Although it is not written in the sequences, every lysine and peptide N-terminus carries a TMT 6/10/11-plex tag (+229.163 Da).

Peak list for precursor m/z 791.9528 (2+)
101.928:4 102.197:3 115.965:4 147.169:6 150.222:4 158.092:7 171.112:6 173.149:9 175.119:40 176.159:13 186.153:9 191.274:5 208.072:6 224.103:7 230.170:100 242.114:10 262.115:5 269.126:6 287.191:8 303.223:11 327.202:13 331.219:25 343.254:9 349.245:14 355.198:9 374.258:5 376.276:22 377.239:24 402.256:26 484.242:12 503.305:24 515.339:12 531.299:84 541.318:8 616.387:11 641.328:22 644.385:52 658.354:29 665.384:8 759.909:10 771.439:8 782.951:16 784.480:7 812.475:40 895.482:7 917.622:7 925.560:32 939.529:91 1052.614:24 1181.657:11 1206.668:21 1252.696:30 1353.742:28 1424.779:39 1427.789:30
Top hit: TAELPALPSGLER, very high, 99%
PTMs: only the fixed ones; Formula: C67[13C]4H120N17[15N]O22; Calculated mass: 1581.8929 Da; Mass error: -1.2 ppm; Bonds covered: 7 of 12; Order not fixed by the main ion series: P5-A6, P8-E12
Peak annotations: y1-NH3 at 158.092, GL internal at 171.112, y1 at 175.119, PSG-H2O internal at 224.103, whole tag at 230.170, PSG internal at 242.114, a1 at 303.223, b1 at 331.219, LPSG internal at 355.198, a2 at 374.258, b2 at 402.256, PSGLE internal at 484.242, a3 at 503.305, b3 at 531.299, a4 at 616.387, y6-NH3 at 641.328, b4 at 644.385, y6 at 658.354, y7 at 771.439, prec-H2O(2+) at 782.951, a6 at 784.480, b6 at 812.475, b7 at 925.560, y9 at 939.529, y10 at 1052.614, y11 at 1181.657, y12 at 1252.696

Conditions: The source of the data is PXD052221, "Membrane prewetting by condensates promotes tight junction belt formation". The material is from Canis lupus familiaris. The sample: strain: MDCK-II. The digestion used trypsin. Acquisition instrument: Orbitrap Fusion Lumos.